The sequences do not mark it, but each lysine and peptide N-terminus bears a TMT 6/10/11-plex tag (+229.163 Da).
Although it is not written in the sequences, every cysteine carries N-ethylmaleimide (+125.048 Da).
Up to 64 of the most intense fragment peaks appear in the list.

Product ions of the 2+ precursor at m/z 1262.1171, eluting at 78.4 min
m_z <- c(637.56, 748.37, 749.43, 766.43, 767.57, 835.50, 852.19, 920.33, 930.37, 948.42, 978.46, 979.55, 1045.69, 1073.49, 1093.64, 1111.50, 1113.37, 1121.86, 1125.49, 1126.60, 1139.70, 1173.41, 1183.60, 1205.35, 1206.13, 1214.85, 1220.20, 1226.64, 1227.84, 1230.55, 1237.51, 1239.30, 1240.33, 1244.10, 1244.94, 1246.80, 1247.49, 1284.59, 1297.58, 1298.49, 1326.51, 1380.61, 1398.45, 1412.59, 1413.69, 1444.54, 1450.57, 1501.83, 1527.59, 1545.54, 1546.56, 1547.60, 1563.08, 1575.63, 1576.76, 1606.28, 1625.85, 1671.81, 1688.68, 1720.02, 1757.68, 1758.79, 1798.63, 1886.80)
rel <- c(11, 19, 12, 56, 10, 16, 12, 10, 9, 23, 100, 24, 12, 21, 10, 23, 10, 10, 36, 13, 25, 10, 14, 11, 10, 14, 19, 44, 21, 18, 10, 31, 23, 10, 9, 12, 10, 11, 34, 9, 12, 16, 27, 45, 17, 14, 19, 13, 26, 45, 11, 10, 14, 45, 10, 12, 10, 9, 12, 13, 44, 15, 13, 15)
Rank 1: DGTGGMSIYGETFPDENFK
Conf.: firm
Next best: nothing close
Modified residues: only the fixed ones
Precursor error: +6.2 ppm
Matched intensity: 65%
Species: Mus musculus
Residues the ladder does not order: D1-M6, G10-E11, P14-D15, N17-K19
Fragment matches:
978.46: y6
766.43: y4
1545.54: b13
1412.59: y10
1575.63: y11
1226.64: y8
1757.68: b15
1125.49: y7
1297.58: b11
1398.45: b12
1527.59: b13-H2O
979.55: y6 M+1
1111.50: b9
948.42: b8
1227.84: y8 M+1
748.37: b6
1413.69: y10 M+1
835.50: b7
1380.61: b12-H2O
1886.80: b16
1758.79: b15 M+1
1126.60: y7 M+1
749.43: b6 M+1
1688.68: y12
637.56: y3
1546.56: b13 M+1
767.57: y4 M+1
920.33: a8
1576.76: y11 M+1
930.37: b8-H2O
1298.49: b11 M+1
1671.81: y12-NH3

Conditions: In terms of species, the sample is from Mus musculus. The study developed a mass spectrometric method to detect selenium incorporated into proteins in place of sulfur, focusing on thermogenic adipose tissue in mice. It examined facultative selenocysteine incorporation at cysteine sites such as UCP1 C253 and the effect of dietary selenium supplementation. Protease used: trypsin. Note that the data were acquired on LTQ Orbitrap Velos with CID fragmentation. The fragment scans are low resolution (about ±0.5 m/z).